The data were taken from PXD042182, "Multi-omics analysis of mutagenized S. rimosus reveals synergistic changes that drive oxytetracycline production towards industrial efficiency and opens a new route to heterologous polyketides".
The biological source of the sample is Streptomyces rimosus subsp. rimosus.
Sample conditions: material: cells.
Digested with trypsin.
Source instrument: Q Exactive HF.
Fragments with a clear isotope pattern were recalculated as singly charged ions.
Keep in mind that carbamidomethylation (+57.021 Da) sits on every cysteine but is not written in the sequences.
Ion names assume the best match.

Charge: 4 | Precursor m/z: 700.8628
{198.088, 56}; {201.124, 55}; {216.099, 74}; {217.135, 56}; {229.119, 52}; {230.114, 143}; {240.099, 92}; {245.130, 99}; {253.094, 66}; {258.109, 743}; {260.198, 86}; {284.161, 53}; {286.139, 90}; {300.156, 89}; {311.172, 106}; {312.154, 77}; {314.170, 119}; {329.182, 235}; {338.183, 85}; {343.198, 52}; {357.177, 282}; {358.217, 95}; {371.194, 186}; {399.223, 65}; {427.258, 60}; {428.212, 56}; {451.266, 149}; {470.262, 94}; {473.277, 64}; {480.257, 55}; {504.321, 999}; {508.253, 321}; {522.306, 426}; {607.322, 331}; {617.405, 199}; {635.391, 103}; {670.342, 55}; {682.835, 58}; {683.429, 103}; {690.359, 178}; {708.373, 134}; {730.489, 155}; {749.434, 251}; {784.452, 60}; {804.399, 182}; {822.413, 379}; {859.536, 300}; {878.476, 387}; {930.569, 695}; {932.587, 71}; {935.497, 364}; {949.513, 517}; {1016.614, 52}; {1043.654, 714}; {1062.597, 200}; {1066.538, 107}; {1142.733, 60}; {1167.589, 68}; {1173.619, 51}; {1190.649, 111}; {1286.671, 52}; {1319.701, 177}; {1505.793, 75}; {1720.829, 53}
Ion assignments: {"338.183": "y2", "451.266": "y3", "522.306": "y4", "635.391": "y5", "749.434": "y6", "878.476": "y7", "949.513": "y8", "1062.597": "y9", "1190.649": "y10", "1319.701": "y11", "1505.793": "y13", "253.094": "b2", "508.253": "b5", "607.322": "b6", "708.373": "b7", "822.413": "b8", "935.497": "b9", "1066.538": "b10", "1167.589": "b11", "1173.619": "y10-NH3", "690.359": "b7-H2O", "804.399": "b8-H2O", "682.835": "b13-H2O 2+", "1720.829": "b16-H2O", "480.257": "a5", "198.088": "int(TN-H2O)", "201.124": "int(VT)", "216.099": "int(TN)", "229.119": "int(VE)", "230.114": "int(TQ)", "240.099": "int(EQ-H2O)", "258.109": "int(EQ)", "311.172": "int(TNL-H2O)", "314.170": "int(LAE)", "329.182": "int(TNL)", "357.177": "int(VEQ)", "371.194": "int(EQL)", "428.212": "int(LAEN)", "470.262": "int(VEQL)"}
Leading candidate: HDVGVVTNLMTQSVEQLAENIALYR (prob. 99%)
Theoretical neutral mass: 2799.4225 Da | Precursor error: -0.2 ppm | Explained intensity: 62% | Cleavages seen: 19 of 24 | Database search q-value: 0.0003 | Precursor neutral mass: 2799.422 Da | Order not shown by the fragments: H1-D2, V3-V5, S13-V14, Y24-R25